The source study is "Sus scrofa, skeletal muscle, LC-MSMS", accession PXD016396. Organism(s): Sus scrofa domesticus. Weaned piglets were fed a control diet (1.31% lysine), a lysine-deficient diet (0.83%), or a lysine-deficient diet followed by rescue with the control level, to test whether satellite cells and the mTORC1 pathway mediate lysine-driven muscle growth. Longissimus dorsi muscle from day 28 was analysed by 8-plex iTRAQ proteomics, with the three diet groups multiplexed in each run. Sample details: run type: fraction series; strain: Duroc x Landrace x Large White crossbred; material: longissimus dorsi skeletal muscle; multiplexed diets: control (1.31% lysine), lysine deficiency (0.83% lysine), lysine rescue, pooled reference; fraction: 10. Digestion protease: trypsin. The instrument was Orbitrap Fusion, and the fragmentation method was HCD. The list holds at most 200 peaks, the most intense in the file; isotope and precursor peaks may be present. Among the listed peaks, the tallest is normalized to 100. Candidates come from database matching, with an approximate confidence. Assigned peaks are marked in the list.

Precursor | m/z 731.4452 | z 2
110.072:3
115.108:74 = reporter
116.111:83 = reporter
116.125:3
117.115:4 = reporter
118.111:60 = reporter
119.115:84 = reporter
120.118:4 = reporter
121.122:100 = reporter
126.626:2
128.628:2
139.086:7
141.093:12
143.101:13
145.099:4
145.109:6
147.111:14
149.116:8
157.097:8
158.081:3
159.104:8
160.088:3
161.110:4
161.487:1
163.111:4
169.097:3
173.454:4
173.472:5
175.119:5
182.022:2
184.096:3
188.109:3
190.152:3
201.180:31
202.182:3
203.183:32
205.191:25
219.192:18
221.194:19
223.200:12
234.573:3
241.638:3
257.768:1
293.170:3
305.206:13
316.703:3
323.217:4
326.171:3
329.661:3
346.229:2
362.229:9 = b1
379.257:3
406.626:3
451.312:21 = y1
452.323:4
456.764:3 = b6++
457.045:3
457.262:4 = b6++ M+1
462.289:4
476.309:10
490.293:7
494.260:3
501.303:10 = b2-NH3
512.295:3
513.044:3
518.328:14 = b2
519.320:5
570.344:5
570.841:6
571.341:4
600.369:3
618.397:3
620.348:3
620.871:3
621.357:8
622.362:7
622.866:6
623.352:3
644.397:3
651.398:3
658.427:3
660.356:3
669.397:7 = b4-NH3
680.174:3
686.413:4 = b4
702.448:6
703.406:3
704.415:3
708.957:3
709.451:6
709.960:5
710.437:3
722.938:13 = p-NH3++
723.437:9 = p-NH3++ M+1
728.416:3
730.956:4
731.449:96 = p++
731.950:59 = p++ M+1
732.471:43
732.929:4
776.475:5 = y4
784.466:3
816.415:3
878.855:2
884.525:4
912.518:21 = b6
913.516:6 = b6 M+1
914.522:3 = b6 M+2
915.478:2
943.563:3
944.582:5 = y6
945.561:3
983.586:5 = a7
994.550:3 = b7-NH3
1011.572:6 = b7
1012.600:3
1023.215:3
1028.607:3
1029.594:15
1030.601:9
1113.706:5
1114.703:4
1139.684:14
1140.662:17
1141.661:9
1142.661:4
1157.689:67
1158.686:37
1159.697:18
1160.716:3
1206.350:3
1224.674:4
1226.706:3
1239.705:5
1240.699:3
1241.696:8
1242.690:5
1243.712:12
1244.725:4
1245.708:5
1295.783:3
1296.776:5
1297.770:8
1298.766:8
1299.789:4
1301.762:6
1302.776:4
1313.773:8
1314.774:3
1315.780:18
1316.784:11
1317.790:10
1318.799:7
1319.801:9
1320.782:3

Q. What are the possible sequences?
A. [+304.2054]-GRPAPEVK[+304.2054] - 0.90

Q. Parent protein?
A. Titin (A0A480SN35), residues 16661 to 16668; the same sequence is also encoded elsewhere (other genes: 19).